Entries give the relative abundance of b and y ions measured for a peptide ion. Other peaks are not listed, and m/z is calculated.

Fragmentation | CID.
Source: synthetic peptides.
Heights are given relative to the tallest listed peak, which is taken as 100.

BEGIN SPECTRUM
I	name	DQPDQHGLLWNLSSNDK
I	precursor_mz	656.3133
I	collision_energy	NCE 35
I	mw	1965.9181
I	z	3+
232.111 ... 1 <y4(2+)>
244.093 ... 10 <b2>
262.140 ... 1 <y2>
275.627 ... 1 <y5(2+)>
332.169 ... 1 <y6(2+)>
341.146 ... 1 <b3>
361.149 ... 1 <b6(2+)>
376.183 ... 1 <y3>
389.190 ... 1 <y7(2+)>
446.201 ... 2 <b8(2+)>
456.173 ... 1 <b4>
463.215 ... 2 <y4>
482.230 ... 2 <y8(2+)>
502.743 ... 3 <b9(2+)>
538.772 ... 3 <y9(2+)>
550.247 ... 6 <y5>
584.231 ... 2 <b5>
595.314 ... 1 <y10(2+)>
595.783 ... 3 <b10(2+)>
623.825 ... 4 <y11(2+)>
663.331 ... 1 <y6>
692.354 ... 1 <y12(2+)>
709.347 ... 5 <b12(2+)>
721.290 ... 1 <b6>
752.863 ... 1 <b13(2+)>
756.384 ... 4 <y13(2+)>
777.374 ... 4 <y7>
778.311 ... 2 <b7>
796.379 ... 3 <b14(2+)>
813.897 ... 3 <y14(2+)>
853.400 ... 6 <b15(2+)>
862.424 ... 100 <y15(2+)>
891.396 ... 3 <b8>
910.914 ... 2 <b16(2+)>
926.453 ... 1 <y16(2+)>
963.453 ... 3 <y8>
1004.480 ... 2 <b9>
1076.537 ... 1 <y9>
1189.621 ... 1 <y10>
1190.559 ... 1 <b10>
1246.643 ... 1 <y11>
1383.702 ... 1 <y12>
END SPECTRUM

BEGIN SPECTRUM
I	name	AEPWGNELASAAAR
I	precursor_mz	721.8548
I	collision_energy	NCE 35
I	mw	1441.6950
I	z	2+
246.156 ... 1 <y2>
298.140 ... 1 <b3>
317.193 ... 1 <y3>
388.230 ... 1 <y4>
475.262 ... 2 <y5>
480.249 ... 1 <y10(2+)>
484.219 ... 1 <b4>
541.241 ... 1 <b5>
546.299 ... 3 <y6>
573.289 ... 1 <y11(2+)>
621.815 ... 100 <y12(2+)>
655.283 ... 1 <b6>
659.383 ... 2 <y7>
686.336 ... 1 <y13(2+)>
784.326 ... 1 <b7>
788.426 ... 1 <y8>
897.410 ... 1 <b8>
902.469 ... 2 <y9>
959.490 ... 3 <y10>
968.447 ... 2 <b9>
1055.479 ... 1 <b10>
1126.516 ... 1 <b11>
1145.570 ... 1 <y11>
1197.553 ... 1 <b12>
1242.623 ... 2 <y12>
1268.591 ... 1 <b13>
END SPECTRUM

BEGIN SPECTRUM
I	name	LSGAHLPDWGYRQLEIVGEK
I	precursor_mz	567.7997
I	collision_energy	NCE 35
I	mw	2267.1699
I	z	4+
167.092 ... 1 <y3(2+)>
201.123 ... 21 <b2>
216.626 ... 1 <y4(2+)>
233.624 ... 1 <b5(2+)>
258.145 ... 1 <b3>
273.168 ... 3 <y5(2+)>
276.155 ... 4 <y2>
290.166 ... 5 <b6(2+)>
329.182 ... 2 <b4>
333.177 ... 11 <y3>
338.692 ... 1 <b7(2+)>
357.877 ... 2 <y9(3+)>
394.232 ... 2 <y7(2+)>
396.206 ... 8 <b8(2+)>
412.231 ... 1 <y10(3+)>
431.238 ... 3 <y11(3+)>
432.245 ... 17 <y4>
451.895 ... 2 <b12(3+)>
458.261 ... 1 <y8(2+)>
466.241 ... 18 <b5>
489.246 ... 23 <b9(2+)>
493.265 ... 24 <y12(3+)>
494.581 ... 8 <b13(3+)>
517.756 ... 9 <b10(2+)>
531.607 ... 3 <y13(3+)>
532.276 ... 7 <b14(3+)>
536.311 ... 7 <y9(2+)>
545.329 ... 21 <y5>
575.290 ... 5 <b15(3+)>
579.325 ... 14 <b6>
599.288 ... 1 <b11(2+)>
601.653 ... 7 <y15(3+)>
617.843 ... 16 <y10(2+)>
646.007 ... 1 <b17(3+)>
646.354 ... 87 <y11(2+)>
647.339 ... 33 <y16(3+)>
674.372 ... 9 <y6>
676.378 ... 2 <b7>
677.339 ... 3 <b12(2+)>
708.029 ... 1 <b19(3+)>
739.394 ... 100 <y12(2+)>
741.368 ... 19 <b13(2+)>
787.456 ... 1 <y7>
791.405 ... 10 <b8>
796.907 ... 11 <y13(2+)>
797.910 ... 18 <b14(2+)>
845.433 ... 89 <y14(2+)>
862.431 ... 34 <b15(2+)>
901.975 ... 13 <y15(2+)>
915.515 ... 2 <y8>
918.973 ... 16 <b16(2+)>
968.507 ... 1 <b17(2+)>
970.505 ... 2 <y16(2+)>
977.484 ... 2 <b9>
1006.023 ... 1 <y17(2+)>
1034.505 ... 1 <b10>
1034.534 ... 1 <y18(2+)>
1061.539 ... 1 <b19(2+)>
END SPECTRUM